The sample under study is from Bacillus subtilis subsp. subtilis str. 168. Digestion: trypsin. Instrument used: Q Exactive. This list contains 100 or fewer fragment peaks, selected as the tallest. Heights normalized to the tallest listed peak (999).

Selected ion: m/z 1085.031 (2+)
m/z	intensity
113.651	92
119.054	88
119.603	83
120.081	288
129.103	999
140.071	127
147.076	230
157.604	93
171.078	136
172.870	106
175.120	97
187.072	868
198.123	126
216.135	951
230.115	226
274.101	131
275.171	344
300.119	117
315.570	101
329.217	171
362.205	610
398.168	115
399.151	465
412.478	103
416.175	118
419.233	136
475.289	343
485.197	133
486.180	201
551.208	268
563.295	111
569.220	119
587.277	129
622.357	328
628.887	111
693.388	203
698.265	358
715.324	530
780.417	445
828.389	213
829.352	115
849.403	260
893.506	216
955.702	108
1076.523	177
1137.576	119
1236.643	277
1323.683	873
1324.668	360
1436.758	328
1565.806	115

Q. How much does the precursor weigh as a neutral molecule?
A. Evaluating 2 × (m/z − 1.00728) gives 2168.047 Da.

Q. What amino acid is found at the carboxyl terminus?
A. Q = glutamine.

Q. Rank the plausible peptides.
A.
1) QTGESTEISVDELSAFISKQ: secure

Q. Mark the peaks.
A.
147.076 → y1
275.171 → y2
362.205 → y3
475.289 → y4
622.357 → y5
693.388 → y6
780.417 → y7
893.506 → y8
1137.576 → y10
1236.643 → y11
1323.683 → y12
1436.758 → y13
1565.806 → y14
230.115 → b2
416.175 → b4
398.168 → b4-H2O
399.151 → b4-NH3
485.197 → b5-H2O
486.180 → b5-NH3
828.389 → b8-H2O
829.352 → b8-NH3
1076.523 → prec-NH3++
187.072 → int. GE
198.123 → int. SK-H2O
216.135 → int. SK
274.101 → int. GES
329.217 → int. ISK
120.081 → F immonium

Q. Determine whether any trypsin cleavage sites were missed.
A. The count is 1, after K19.